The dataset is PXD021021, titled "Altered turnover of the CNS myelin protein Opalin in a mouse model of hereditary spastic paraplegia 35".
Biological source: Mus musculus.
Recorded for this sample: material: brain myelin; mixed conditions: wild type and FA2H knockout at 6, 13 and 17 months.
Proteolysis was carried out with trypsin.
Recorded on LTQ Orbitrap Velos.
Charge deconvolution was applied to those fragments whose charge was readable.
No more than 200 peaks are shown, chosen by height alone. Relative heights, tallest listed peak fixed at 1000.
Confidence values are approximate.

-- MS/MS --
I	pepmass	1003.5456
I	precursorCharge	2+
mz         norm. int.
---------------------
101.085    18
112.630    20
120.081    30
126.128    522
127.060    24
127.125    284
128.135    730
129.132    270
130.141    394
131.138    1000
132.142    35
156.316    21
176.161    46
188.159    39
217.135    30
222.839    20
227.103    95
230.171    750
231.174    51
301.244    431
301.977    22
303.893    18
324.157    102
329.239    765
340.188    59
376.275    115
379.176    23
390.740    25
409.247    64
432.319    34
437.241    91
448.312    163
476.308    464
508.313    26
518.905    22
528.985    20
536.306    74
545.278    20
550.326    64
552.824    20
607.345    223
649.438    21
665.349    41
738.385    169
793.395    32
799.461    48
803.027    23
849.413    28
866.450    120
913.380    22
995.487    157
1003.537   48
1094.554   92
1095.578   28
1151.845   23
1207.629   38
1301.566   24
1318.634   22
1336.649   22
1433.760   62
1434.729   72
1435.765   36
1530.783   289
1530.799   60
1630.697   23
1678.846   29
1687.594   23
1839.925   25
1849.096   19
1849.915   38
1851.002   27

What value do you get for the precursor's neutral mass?
With 1.00728 as the proton mass, (m/z − 1.00728) × 2 = 2005.077 Da.

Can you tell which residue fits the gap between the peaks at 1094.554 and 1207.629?
Gap of 113.075 observed, consistent with residue mass 113.084 for leucine or isoleucine (L/I).

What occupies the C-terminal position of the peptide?
K (lysine).

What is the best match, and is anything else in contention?
* [TMT6plex]-VFPPEIVEQMGC[Propionamide]K[TMT6plex] - 0.99

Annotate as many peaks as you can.
  131.138 tag reporter
  329.239 b1
  230.171 intact tag
  128.135 tag reporter
  126.128 tag reporter
  476.308 b2
  301.244 a1
  130.141 tag reporter
  1530.783 y11
  127.125 tag reporter
  129.132 tag reporter
  607.345 y3
  738.385 y4
  448.312 a2
  995.487 y6
  866.450 y5
  376.275 y1
  324.157 int PPE
  227.103 int PE
  1094.554 y7
  437.241 int PPEI
  536.306 int PPEIV
  550.326 y2
  1433.760 y10
  340.188 int PEI
  231.174 intact tag isotope
  799.461 b5
  665.349 int PPEIVE
  1207.629 y8
  132.142 tag reporter isotope
  120.081 immonium F
  849.413 y5-NH3

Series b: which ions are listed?
b1, b2 and b5.

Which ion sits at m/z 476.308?
m/z 476.308, ion b2, the first 2 residues (VF), charge 1+.

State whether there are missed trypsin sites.
Missed sites: 0.

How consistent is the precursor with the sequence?
m/z (calc) = 1003.5464; error = -0.8 ppm.